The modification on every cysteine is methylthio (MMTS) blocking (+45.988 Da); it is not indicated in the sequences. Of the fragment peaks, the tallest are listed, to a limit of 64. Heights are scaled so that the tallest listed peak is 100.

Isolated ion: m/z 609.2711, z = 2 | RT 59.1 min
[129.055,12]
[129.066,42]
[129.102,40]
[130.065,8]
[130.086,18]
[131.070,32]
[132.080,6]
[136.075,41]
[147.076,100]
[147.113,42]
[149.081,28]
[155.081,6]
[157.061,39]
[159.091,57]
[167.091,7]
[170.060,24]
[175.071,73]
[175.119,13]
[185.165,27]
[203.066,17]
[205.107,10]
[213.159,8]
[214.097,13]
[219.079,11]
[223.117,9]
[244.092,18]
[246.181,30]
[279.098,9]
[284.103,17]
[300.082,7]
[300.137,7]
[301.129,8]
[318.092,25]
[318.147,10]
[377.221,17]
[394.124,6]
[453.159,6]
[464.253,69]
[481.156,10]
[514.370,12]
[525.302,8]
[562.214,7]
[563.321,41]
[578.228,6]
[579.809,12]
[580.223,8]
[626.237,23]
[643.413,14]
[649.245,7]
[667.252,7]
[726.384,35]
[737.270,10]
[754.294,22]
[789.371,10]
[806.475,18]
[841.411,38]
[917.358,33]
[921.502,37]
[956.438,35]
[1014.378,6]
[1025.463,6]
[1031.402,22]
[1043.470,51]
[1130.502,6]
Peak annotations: 147.113 is y1 +K, 246.181 is y2 +V, 377.221 is y3 +M, 464.253 is y4 +S, 563.321 is y5 +V, 726.384 is y6 +Y, 841.411 is y7 +D, 956.438 is y8 +D, 1043.470 is y9 +S, 1130.502 is y10 +S, 175.071 is b2 +SS, 754.294 is b7, 129.102 is y1-H2O, 130.086 is y1-NH3, 1025.463 is y9-H2O, 157.061 is b2-H2O, 244.092 is b3-H2O, 147.076 is a2, 203.066 is internal SD, 219.079 is internal SM, 279.098 is internal DY, 300.082 is internal SDD-H2O, 300.137 is internal VSM-H2O, 318.092 is internal SDD, 318.147 is internal VSM, 394.124 is internal DDY, 481.156 is internal SDDY, 136.075 is imm(Y)
Candidate: SSSDDYVSMVK [99%]
Modified residues: none | Monoisotopic mass: 1216.5282 Da | Precursor error: -0.4 ppm | Intensity explained: 59% | Bond coverage: 10 of 10 | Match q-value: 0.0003 | Neutral mass: 1216.528 Da

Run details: The sample under study is from Marchantia polymorpha. Cleaved with trypsin. The fragmentation method was HCD, and the measurements were made on Orbitrap Exploris 480.